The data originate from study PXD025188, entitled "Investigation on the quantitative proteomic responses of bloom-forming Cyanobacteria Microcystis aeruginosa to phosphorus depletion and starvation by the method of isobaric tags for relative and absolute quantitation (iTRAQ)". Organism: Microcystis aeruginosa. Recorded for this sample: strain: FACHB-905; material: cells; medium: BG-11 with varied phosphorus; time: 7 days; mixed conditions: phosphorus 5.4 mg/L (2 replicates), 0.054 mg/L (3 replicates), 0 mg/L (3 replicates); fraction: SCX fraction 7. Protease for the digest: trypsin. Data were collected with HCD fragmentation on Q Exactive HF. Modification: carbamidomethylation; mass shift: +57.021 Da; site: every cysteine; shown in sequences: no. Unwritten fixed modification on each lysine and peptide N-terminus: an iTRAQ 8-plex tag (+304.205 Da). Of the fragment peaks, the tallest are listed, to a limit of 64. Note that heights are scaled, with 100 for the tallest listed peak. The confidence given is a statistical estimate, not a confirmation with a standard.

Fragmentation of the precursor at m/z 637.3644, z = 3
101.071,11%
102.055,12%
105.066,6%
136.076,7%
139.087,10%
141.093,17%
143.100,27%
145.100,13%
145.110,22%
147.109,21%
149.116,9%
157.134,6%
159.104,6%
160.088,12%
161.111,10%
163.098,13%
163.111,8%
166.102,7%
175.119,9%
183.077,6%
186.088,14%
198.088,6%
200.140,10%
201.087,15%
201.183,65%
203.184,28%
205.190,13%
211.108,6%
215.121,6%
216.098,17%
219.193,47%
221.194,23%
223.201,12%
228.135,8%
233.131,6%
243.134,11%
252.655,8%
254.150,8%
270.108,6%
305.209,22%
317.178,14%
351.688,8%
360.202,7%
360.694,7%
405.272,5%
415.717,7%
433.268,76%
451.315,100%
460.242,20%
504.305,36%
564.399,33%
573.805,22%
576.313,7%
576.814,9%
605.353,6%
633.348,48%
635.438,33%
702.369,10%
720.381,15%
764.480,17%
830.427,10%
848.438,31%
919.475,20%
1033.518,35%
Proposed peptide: QAESQANLEALK
ID confidence: 99%
Calculated mass: 1909.0730 Da | Precursor mass error: -0.9 ppm | Matched intensity: 53% | Bond coverage: 11 of 11 | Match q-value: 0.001 | Source protein: Uncharacterized protein (MAE_11220, B0JSQ0) | Location: 217-228
Fragment assignments: Q immonium 101.07 | E immonium 102.06 | internal-AE-H2O 183.08 | internal-AN 186.09 | internal-SQ-H2O 198.09 | internal-NL-CO 200.14 | internal-AE 201.09 | internal-SQ 216.10 | internal-NL 228.14 | internal-LE 243.13 | whole tag 305.21 | a1 405.27 | b1 433.27 | y1 451.32 | b2 504.31 | y2 564.40 | a3 605.35 | b3 633.35 | y3 635.44 | b4-H2O 702.37 | b4 720.38 | y4 764.48 | b5-H2O 830.43 | b5 848.44 | b6 919.48 | b7 1033.52